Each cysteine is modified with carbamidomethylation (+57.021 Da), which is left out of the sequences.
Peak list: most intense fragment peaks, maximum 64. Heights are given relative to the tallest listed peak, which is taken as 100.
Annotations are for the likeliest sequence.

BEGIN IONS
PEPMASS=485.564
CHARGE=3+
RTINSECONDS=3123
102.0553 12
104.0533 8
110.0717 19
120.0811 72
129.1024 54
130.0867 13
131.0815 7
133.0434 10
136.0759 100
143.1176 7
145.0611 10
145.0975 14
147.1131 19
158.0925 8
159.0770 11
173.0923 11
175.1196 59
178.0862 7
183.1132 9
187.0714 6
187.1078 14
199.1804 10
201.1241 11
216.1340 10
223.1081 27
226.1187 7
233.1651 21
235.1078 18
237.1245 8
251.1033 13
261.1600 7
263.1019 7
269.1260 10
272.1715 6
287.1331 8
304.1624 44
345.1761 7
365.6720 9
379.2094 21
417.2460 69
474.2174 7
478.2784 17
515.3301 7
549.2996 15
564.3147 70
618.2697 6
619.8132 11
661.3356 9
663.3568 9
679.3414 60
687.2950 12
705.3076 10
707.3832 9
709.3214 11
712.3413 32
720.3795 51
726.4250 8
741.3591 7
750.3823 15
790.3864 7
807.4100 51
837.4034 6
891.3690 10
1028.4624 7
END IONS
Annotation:
immonium E: 102.0553
immonium F: 120.0811
int. SA-CO: 131.0815
int. SG: 145.0611
y1-NH3: 158.0925
int. SA: 159.0770
b3++: 173.0923
y1: 175.1196
int. AD: 187.0714
b2: 216.1340
int. FL-CO: 233.1651
int. DF-CO: 235.1078
int. FL: 261.1600
int. DF: 263.1019
y2-NH3: 287.1331
y2: 304.1624
b3: 345.1761
y3: 417.2460
b4: 474.2174
y4: 564.3147
b6: 618.2697
y5-H2O: 661.3356
y5: 679.3414
b7-H2O: 687.2950
b7: 705.3076
y6: 750.3823
y7: 837.4034
b9: 891.3690
Assignment: SKEESGSADFLER (confidence 0.98)
Modified residues: none
Molecular formula: C60H95N17O25
Matched intensity: 48%
Backbone bonds with an ion: 10 of 12
Protein: Sorting nexin-2 (DPMN_100729, A0A9D4LGF3)
Neutral mass: 1453.670 Da

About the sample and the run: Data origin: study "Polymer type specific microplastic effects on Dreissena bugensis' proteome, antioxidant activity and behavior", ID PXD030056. The analysed material came from Dreissena rostriformis bugensis. Experimental condition: material: digestive gland. Protease for the digest: trypsin. Recorded on Q Exactive HF-X.